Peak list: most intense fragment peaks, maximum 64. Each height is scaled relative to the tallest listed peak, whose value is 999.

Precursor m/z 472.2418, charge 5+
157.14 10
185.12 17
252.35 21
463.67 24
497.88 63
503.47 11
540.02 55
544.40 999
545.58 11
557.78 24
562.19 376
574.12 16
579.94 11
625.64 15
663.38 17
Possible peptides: {"LAGELHQEQENYKNAESLRK": "90%"}
Modifications: none; Elemental formula: C100H161N31O35; Explained intensity: 1%; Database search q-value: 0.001; Measured neutral mass: 2356.173 Da; Order not fixed by the main ion series: L1-E16, S17-K20
Explained peaks:
y4^2: 252.35

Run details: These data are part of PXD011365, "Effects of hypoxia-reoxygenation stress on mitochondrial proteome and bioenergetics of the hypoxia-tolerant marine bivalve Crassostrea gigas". The origin of the sample is Magallana gigas. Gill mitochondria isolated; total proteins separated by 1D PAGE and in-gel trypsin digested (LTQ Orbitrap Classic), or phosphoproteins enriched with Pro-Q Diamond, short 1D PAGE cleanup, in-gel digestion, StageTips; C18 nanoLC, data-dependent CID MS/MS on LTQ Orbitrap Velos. The sample: material: gill mitochondria. Enzyme: trypsin. Spectra were acquired by CID fragmentation. Fragment m/z values are accurate only to about 0.5.